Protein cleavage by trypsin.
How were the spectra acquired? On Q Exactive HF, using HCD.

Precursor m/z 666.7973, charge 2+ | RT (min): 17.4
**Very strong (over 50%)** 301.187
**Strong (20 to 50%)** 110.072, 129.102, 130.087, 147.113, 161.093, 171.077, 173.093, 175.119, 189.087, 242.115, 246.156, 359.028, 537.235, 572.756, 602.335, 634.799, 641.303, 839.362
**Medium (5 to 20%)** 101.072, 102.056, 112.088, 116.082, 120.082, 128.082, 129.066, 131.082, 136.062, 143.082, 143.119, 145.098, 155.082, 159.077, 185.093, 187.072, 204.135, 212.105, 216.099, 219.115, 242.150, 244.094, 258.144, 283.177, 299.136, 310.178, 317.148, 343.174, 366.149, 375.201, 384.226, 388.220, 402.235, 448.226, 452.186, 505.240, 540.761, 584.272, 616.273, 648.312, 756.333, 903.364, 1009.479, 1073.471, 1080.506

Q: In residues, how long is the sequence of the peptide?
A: Residue count: 12.

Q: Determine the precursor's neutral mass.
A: The value is 1331.580 Da, the product of (m/z − 1.00728) and 2.

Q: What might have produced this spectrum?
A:
- TSAGIM[Oxidation]DHEEAR [0.99]

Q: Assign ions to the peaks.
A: imm. E = 102.056 | imm. H = 110.072 | imm. R-NH3 = 112.088 | a2+ = 161.093 | b2-H2O+ = 171.077 | y1+ = 175.119 | b2+ = 189.087 | SAG internal = 216.099 | b3-H2O+ = 242.115 | AGI internal = 242.150 | y2+ = 246.156 | b4-H2O+ = 299.136 | b4+ = 317.148 | y3+ = 375.201 | y7++ = 452.186 | y9-CH4SO++ = 505.240 | y9++ = 537.235 | y10-CH4SO++ = 540.761 | y10++ = 572.756 | y11-CH4SO++ = 584.272 | y11++ = 616.273 | precursor-CH4SO++ = 634.799 | y5+ = 641.303 | y6+ = 756.333 | y7-CH4SO+ = 839.362 | y7+ = 903.364 | y9+ = 1073.471 | y10-CH4SO+ = 1080.506

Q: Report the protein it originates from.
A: Small ribosomal subunit protein uS8 (RPS15A, P62244, Homo sapiens), residues 106 to 117 (other genes whose proteins hold it: 1).

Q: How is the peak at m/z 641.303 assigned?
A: It is y5+ at m/z 641.303: the last 5 residues (HEEAR), charge 1+.

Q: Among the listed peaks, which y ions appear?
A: y1, y2, y3, y5, y6, y7, y9, y10 and y11.